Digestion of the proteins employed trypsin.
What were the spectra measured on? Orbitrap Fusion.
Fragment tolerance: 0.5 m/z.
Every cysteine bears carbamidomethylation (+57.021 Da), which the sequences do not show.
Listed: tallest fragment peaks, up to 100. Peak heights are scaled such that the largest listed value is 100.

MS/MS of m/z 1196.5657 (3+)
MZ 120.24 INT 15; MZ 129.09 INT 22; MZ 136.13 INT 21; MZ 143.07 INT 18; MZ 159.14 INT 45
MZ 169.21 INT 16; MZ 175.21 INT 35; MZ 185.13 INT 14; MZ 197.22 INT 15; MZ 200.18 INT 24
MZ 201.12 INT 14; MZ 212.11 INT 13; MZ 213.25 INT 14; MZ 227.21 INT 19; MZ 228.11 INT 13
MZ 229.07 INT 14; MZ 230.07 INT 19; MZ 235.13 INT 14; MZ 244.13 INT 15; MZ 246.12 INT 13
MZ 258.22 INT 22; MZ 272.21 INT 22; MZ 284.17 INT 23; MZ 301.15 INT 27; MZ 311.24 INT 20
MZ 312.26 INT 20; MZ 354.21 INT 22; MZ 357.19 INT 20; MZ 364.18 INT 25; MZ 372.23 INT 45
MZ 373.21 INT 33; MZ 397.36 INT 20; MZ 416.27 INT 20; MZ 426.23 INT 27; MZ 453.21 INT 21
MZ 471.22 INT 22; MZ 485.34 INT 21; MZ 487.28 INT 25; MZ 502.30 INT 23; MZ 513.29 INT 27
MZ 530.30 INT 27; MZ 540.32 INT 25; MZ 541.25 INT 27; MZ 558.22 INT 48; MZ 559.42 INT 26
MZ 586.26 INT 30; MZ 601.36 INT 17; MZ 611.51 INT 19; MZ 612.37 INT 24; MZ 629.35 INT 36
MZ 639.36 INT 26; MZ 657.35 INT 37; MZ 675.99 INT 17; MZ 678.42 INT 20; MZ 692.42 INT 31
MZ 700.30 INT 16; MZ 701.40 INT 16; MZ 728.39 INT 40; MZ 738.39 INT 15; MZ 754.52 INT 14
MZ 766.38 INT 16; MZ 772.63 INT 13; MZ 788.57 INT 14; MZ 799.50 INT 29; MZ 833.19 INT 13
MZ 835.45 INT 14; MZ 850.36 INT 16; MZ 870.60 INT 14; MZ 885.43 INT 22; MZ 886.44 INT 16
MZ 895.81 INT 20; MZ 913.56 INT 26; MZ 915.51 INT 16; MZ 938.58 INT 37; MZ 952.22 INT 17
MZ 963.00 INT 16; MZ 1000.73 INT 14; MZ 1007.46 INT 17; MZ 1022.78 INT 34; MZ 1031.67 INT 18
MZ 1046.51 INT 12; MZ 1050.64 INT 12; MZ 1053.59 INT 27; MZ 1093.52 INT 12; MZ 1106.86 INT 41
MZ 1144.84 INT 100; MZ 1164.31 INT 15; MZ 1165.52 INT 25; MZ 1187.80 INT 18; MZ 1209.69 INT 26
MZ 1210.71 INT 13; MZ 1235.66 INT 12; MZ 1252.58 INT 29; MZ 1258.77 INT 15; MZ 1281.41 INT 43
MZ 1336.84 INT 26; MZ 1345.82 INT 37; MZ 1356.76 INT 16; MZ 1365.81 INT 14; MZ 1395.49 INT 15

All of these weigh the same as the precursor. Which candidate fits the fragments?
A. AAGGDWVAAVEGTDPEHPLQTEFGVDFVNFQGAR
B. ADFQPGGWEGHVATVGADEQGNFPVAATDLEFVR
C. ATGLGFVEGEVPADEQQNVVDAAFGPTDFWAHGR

Best fit: A

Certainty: 99%
Fragment ions:
F immonium 120.24
b2 143.07
W immonium 159.14
y1 175.21
b3 200.18
y2 246.12
b5-H2O 354.21
b5 372.23
a6 530.30
b6-H2O 540.32
b6 558.22
a7 629.35
b7-H2O 639.36
b7 657.35
y6 692.42
b8 728.39
b9 799.50
y8 938.58
y17++ 963.00
y18-H2O++ 1022.78
y18++ 1031.67
y9 1053.59
y20++ 1144.84
y11 1209.69
y11 isotope 1210.71
y22++ 1252.58
y23++ 1281.41
y24++ 1345.82
y12 1356.76
y25++ 1395.49